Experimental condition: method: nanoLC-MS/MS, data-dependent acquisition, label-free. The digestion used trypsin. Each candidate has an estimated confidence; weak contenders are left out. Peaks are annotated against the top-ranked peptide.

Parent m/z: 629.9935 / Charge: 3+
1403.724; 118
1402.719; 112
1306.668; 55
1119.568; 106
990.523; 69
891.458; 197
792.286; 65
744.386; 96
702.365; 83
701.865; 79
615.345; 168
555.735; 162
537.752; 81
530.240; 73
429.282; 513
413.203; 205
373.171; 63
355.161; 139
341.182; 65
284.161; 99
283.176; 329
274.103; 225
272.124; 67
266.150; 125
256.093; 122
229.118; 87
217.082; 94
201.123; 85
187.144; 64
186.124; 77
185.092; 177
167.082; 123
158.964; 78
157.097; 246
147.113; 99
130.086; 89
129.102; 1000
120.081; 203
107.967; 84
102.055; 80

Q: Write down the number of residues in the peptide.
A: A total of 18 residues.

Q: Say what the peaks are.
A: imm(E) (102.055); imm(F) (120.081); a2+ (129.102); y1-NH3+ (130.086); y1+ (147.113); b2+ (157.097); int. PS-H2O (167.082); int. PS (185.092); int. GK (186.124); int. VE-CO (201.123); int. DT (217.082); int. VE (229.118); int. GDT-H2O (256.093); int. PSV-H2O (266.150); b3+ (272.124); int. GDT (274.103); int. PGK (283.176); int. PSV (284.161); b4-H2O+ (355.161); b4+ (373.171); int. PSVE (413.203); y4+ (429.282); y6+ (615.345); y13++ (701.865); y13++ 13C (702.365); y7+ (744.386); y8+ (891.458); y9+ (990.523); y10+ (1119.568); y13+ (1402.719); y13+ 13C (1403.724)

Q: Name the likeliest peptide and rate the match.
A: VGDTIPSVEVFEGEPGKK, probability 0.99

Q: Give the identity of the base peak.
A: m/z: 129.102 | Ion: a2+ | Description: the first 2 residues (VG), charge 1+, minus CO

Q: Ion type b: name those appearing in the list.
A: b2, b3 and b4.

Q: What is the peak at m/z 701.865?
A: That's y13++ at m/z 701.865, in other words the last 13 residues (PSVEVFEGEPGKK), charge 2+.

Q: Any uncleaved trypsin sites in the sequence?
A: 1 missed: after K17.